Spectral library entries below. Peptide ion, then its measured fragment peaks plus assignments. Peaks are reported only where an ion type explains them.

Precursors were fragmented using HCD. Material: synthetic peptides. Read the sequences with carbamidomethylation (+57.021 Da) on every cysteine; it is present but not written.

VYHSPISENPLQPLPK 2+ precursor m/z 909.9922
110.071 43 Imm-H
129.102 9 y1-H2O
136.076 6 Imm-Y
147.113 7 y1
183.149 11 internal PI-CO
197.104 5 internal HS-CO
211.144 9 internal PI
225.098 47 internal HS
226.155 12 y2-H2O
235.144 7 a2
244.165 100 y2
301.130 10 internal YH
339.203 20 internal PLQ
382.187 14 b3-H2O
388.162 9 internal YHS
400.198 91 b3
453.243 5 internal NPLQ
454.302 52 y4
459.236 9 a4
469.217 6 b4-H2O
487.230 47 b4
514.246 6 b9++
541.260 11 internal PISEN
549.341 5 internal PLQPL
565.338 14 y5-NH3
697.365 8 b6
769.918 15 y14-H2O++
770.421 17 y14-H2O++ isotope
778.926 11 y14++
779.428 12 y14++ isotope
792.498 21 y7
900.985 7 parent-H2O++
901.484 15 parent-NH3++
906.538 9 y8
913.434 6 b8
1009.470 5 b9-H2O
1027.485 21 b9
1035.586 4 y9
1122.615 13 y10
1315.731 5 y12-NH3
1332.752 53 y12
1365.679 14 b12
1419.784 21 y13
1420.787 21 y13 isotope
Reliability: 0.99

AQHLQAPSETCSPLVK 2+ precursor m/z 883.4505
110.071 7 Imm-H
129.102 4 y1-H2O
147.113 6 y1
211.144 3 internal PL
223.153 3 internal HL-CO
246.181 6 y2
251.151 9 internal HL
319.152 6 b3-H2O
337.162 47 b3
379.211 6 internal QHL
422.252 10 a4
450.245 42 b4
456.319 15 y4
543.350 5 y5
578.305 42 b5
621.346 9 a6
632.319 5 b6-NH3
649.341 68 b6
704.321 6 b13++
760.862 9 b14++
775.382 6 y14-NH3++
783.901 93 y14++
804.433 6 y7
810.391 5 b15++
810.895 5 b15++ isotope
838.927 3 y15-H2O++
839.417 4 y15-NH3++
874.936 19 parent-NH3++
1020.506 3 y9
1117.556 100 y10
1188.591 55 y11
1310.582 6 b12
1316.656 40 y12
1429.735 25 y13
Reliability: 0.99